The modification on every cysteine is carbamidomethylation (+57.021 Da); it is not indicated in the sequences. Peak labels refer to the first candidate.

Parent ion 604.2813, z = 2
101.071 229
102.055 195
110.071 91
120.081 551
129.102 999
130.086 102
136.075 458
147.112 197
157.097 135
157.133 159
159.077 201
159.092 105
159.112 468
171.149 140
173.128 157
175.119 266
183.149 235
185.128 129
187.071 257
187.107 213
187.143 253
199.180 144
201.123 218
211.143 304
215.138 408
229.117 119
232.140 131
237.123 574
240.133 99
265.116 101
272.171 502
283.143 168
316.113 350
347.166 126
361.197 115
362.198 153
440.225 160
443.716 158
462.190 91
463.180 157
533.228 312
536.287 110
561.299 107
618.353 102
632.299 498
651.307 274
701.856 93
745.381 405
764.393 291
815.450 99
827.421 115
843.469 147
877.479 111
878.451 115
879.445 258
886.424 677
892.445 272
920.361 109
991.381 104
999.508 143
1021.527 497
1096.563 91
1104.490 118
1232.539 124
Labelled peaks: y1 +R at 175.119, y2 +G at 232.140, y3 +D at 347.166, y4 +D at 462.190, y5 +A at 533.228, y6 +V at 632.299, y7 +L at 745.381, y8 +F at 892.445, b2 +DA at 187.071, b3 +E at 316.113, b4 +F at 463.180, a2 at 159.077, immonium E at 102.055, immonium F at 120.081
Shortlist:
- DAEFLVADDGR (0.99)
Calculated monoisotopic mass: 1206.5517 Da
Mass error: -3.0 ppm
Bonds covered: 9 of 10
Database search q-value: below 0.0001
Observed mass: 1206.548 Da
Order not shown by the fragments: D1-A2
Apparently also in the isolation window: SVGSLIDYTPR, 2+, precursor 604.32. Ions: b2 at 187.107, y2 at 272.171, y5 at 651.307, y6 at 764.393, y7 at 877.479, y9 at 1021.527

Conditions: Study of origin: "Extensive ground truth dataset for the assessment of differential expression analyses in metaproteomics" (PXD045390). Digestion of the proteins employed trypsin. Peptides were fragmented with HCD and the spectra were recorded on Orbitrap Exploris 480.